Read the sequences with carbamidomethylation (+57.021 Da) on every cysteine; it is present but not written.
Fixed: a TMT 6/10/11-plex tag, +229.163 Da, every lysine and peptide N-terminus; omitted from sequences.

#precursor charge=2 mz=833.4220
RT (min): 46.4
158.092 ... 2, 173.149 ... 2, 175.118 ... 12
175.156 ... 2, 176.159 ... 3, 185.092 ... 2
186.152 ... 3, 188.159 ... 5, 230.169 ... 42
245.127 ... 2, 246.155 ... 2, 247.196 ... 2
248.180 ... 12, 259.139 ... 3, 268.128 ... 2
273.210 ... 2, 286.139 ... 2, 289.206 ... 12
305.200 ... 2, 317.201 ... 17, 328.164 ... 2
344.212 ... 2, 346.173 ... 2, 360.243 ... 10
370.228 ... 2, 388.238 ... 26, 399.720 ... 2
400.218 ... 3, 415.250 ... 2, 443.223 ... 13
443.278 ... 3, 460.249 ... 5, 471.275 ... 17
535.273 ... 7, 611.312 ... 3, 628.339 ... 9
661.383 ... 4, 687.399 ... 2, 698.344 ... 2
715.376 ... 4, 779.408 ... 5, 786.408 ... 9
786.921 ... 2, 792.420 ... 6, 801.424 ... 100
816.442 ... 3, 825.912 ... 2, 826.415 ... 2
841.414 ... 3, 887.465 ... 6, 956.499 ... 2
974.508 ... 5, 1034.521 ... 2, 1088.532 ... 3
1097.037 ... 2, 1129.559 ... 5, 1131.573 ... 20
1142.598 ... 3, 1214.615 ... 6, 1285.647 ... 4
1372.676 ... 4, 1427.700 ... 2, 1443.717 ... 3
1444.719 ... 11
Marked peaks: 175.12 -> y1 +R | 460.25 -> y4 +PST | 628.34 -> y6 +PA | 715.38 -> y7 +S | 786.41 -> y8 +A | 1034.52 -> y10 +FT | 1131.57 -> y11 +P | 317.20 -> b1 +S | 388.24 -> b2 +A | 535.27 -> b3 +M(ox) | 158.09 -> y1-NH3 | 259.14 -> y2-NH3 | 346.17 -> y3-NH3 | 443.22 -> y4-NH3 | 611.31 -> y6-NH3 | 698.34 -> y7-NH3 | 1214.62 -> y12-CH4SO | 370.23 -> b2-H2O | 471.28 -> b3-CH4SO | 816.44 -> b6-CH4SO | 974.51 -> b8-CH4SO | 1142.60 -> b10-CH4SO | 1285.65 -> b11-H2O | 1372.68 -> b12-H2O | 289.21 -> a1 | 360.24 -> a2 | 801.42 -> prec-CH4SO 2+ | 268.13 -> internal PST-H2O | 286.14 -> internal PST | 230.17 -> tag ion
Ranking: {"SAM(ox)PFTASPAPSTR": "confident"}
Mass error: -6.0 ppm
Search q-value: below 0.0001
From protein: PDZ and LIM domain protein 1 (Pdlim1, O70400)
Protein's organism: Mus musculus
Precursor neutral mass: 1664.829 Da
Residues the ladder does not order: F5-T6, P9-A10, P11-T13

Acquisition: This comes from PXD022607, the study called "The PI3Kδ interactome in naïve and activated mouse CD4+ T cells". Organism(s): Mus musculus. Sample details: material: CD4+ T cell blasts; extract: streptavidin affinity purification; mixed: p110δ-AviTag vs control pull-down, unstimulated vs TCR-stimulated. Enzyme: trypsin. Fragment spectra were generated by HCD and measured on Q Exactive Plus.